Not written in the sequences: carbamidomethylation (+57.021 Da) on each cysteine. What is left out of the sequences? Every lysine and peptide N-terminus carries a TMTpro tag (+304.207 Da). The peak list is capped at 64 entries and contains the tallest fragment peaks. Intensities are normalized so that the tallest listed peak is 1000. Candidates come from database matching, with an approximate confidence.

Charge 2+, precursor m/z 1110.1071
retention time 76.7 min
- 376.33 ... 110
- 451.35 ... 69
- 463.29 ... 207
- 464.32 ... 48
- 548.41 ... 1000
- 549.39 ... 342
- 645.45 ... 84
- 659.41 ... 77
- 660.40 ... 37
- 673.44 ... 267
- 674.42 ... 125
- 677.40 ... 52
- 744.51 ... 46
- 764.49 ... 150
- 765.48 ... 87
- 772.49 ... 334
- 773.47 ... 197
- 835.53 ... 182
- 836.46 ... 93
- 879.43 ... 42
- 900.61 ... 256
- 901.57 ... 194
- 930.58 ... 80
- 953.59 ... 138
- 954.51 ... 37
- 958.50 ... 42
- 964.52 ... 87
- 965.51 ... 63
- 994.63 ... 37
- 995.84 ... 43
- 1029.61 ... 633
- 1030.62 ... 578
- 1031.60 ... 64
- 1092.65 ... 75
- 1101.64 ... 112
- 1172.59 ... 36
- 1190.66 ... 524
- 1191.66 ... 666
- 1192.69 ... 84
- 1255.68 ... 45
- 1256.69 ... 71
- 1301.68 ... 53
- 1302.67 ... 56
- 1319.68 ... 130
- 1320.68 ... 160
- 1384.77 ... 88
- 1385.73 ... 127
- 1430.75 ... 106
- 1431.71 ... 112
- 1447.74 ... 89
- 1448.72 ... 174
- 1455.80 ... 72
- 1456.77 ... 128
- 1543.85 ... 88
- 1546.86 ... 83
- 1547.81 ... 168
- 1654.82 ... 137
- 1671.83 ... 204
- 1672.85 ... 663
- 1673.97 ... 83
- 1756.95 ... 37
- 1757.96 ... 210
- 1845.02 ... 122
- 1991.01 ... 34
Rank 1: ASPIVQEPEEASEPK
Conf.: confident, 99%
Mods: only the fixed ones | Intensity explained: 60% | Bonds covered: 12 of 14 | Termini: one end was not made by the enzyme | Order taken from the database: P3-I4, P8-E9
Peak labels: b1 376.33, y1 451.35, b2 463.29, b2 13C 464.32, y2 548.41, y2 13C 549.39, a4 645.45, y3-H2O 659.41, b4 673.44, b4 13C 674.42, y3 677.40, a5 744.51, y4 764.49, y4 13C 765.48, b5 772.49, b5 13C 773.47, y5 835.53, y5 13C 836.46, b6 900.61, y6 964.52, y6 13C 965.51, b7 1029.61, y8-H2O 1172.59, y8 1190.66, b9 1255.68, y9-H2O 1301.68, y9-NH3 1302.67, y9 1319.68, b10 1384.77, y10-NH3 1430.75, y10-NH3 13C 1431.71, y10 1447.74, b11 1455.80, y11 1546.86, b13-NH3 1654.82, b13 1671.83, y13 1756.95

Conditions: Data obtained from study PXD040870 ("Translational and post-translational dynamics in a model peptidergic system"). The sample under study is from Rattus norvegicus. Proteome and phosphoproteome of rat supraoptic nucleus (neuronal cell bodies) and neurointermediate lobe (axonal terminals) were compared between control rats and rats water-deprived for 48 hours. Samples were TMTpro 16-plex labelled, pooled and fractionated by high pH reversed-phase chromatography before LC-MS/MS. Sample details: strain: Sprague Dawley; material: supraoptic nucleus (neuronal cell bodies); group: treatments mixed within TMT plex: control and 48 h water deprivation; fraction: 13. enzyme=trypsin. For these measurements the instrument was Orbitrap Fusion Lumos and fragmentation was done by CID. Fragment tolerance: 0.5 m/z.